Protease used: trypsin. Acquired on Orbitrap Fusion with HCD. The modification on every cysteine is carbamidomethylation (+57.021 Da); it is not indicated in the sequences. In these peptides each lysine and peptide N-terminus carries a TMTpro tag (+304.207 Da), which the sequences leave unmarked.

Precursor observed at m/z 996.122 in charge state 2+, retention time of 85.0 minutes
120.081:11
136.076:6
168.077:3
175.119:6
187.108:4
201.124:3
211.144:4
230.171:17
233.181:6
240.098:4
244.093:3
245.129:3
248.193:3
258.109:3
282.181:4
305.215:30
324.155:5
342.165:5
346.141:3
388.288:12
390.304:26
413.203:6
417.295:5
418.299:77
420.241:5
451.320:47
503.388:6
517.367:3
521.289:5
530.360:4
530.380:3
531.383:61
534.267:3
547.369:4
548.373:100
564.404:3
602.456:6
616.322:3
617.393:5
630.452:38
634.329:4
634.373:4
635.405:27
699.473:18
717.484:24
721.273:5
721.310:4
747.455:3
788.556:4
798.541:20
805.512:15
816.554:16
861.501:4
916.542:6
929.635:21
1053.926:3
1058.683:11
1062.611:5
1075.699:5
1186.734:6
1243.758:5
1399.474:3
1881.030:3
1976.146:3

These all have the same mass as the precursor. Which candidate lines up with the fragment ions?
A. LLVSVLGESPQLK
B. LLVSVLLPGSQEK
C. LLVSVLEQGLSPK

Choose C, LLVSVLEQGLSPK. b and y ions matched: 9 for A, 8 for B and 14 for C.

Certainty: very strong
Explained peaks:
mz,ion
187.108,VS internal
201.124,LS internal
240.098,EQ-H2O internal
258.109,EQ internal
305.215,tag ion
390.304,a1
418.299,b1
451.320,y1
503.388,a2
530.360,y2-H2O
531.383,b2
548.373,y2
602.456,a3
617.393,y3-H2O
630.452,b3
635.405,y3
699.473,b4-H2O
717.484,b4
788.556,a5
798.541,b5-H2O
805.512,y5
816.554,b5
916.542,y6-NH3
929.635,b6
1058.683,b7
1062.611,y7
1186.734,b8
1243.758,b9